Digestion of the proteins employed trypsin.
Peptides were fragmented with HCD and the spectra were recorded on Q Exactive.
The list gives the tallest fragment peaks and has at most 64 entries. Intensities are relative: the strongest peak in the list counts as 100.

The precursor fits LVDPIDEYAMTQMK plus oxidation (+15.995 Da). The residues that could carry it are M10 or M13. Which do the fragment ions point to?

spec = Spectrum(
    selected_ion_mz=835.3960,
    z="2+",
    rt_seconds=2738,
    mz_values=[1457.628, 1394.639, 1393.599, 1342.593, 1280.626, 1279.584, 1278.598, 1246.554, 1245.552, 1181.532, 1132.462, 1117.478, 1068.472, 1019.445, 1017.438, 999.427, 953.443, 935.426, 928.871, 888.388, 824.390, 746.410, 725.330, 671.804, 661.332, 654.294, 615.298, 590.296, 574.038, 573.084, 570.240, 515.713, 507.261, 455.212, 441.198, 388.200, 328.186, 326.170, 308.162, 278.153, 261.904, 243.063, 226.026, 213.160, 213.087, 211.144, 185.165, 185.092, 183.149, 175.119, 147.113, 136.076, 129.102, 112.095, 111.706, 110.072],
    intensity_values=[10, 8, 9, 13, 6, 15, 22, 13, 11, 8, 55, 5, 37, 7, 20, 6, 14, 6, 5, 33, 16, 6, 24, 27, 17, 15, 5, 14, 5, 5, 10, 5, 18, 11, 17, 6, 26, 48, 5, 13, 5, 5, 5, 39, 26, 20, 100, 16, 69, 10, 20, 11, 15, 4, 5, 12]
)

The modified residue is M10: LVDPIDEYAM(ox)TQMK. Ion(s) y2 at 278.153 and y4 at 507.261: match for M10, no match for M13.

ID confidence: 0.99
Peak labels: 147.113 (y1), 278.153 (y2), 507.261 (y4), 654.294 (y5), 725.330 (y6), 888.388 (y7), 1017.438 (y8), 1132.462 (y9), 1245.552 (y10), 1342.593 (y11), 671.804 (y11++), 1457.628 (y12), 213.160 (b2), 328.186 (b3), 129.102 (y1-H2O), 388.200 (y3-H2O), 590.296 (y5-CH4SO), 661.332 (y6-CH4SO), 953.443 (y8-CH4SO), 999.427 (y8-H2O), 1068.472 (y9-CH4SO), 1278.598 (y11-CH4SO), 1246.554 (b11-H2O), 185.165 (a2), 183.149 (internal PI-CO), 185.092 (internal DP-CO), 211.144 (internal PI), 213.087 (internal DP), 326.170 (internal DPI), 441.198 (internal DPID), 455.212 (internal PIDE), 136.076 (immonium Y)